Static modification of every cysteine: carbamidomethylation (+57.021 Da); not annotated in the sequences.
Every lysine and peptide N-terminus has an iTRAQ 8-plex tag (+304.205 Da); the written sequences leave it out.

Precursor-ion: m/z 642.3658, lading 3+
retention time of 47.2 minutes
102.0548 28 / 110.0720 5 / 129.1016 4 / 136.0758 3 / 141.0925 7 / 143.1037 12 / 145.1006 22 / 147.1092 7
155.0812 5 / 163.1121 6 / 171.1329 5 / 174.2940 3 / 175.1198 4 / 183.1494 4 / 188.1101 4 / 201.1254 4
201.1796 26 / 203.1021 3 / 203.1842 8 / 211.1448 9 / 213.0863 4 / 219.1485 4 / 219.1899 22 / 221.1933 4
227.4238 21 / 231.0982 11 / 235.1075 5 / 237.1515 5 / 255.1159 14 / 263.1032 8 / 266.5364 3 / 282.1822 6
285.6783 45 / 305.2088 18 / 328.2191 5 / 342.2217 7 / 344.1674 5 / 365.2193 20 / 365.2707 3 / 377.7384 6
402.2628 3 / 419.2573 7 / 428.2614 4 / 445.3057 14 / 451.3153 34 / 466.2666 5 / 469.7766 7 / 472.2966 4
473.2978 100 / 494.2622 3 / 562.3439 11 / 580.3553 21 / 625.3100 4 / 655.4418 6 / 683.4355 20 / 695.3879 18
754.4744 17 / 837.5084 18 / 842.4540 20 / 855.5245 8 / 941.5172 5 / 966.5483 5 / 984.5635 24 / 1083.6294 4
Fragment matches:
102.0548: immonium E
183.1494: internal PL-28
203.1021: internal TE-28
211.1448: internal PL
213.0863: internal TE-18
231.0982: internal TE
235.1075: internal FD-28
263.1032: internal FD
282.1822: internal APL
305.2088: whole tag
402.2628: b1
445.3057: a2
451.3153: y1
473.2978: b2
562.3439: y2-18
580.3553: y2
655.4418: a4
683.4355: b4
695.3879: y3
754.4744: b5
837.5084: b6-18
842.4540: y4
855.5245: b6
941.5172: y5
966.5483: b7-18
984.5635: b7
1083.6294: b8
Peptide matches: {"PAPLATEVFDEK": "confident"}
PTMs: only the fixed ones; Matched intensity: 57%; Bond coverage: 10 of 11; Precursor neutral mass: 1924.076 Da

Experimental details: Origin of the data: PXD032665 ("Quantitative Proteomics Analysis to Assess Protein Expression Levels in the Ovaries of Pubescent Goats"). Source species: Capra hircus. The proteins had been digested by trypsin. The instrument in this experiment was Q Exactive HF.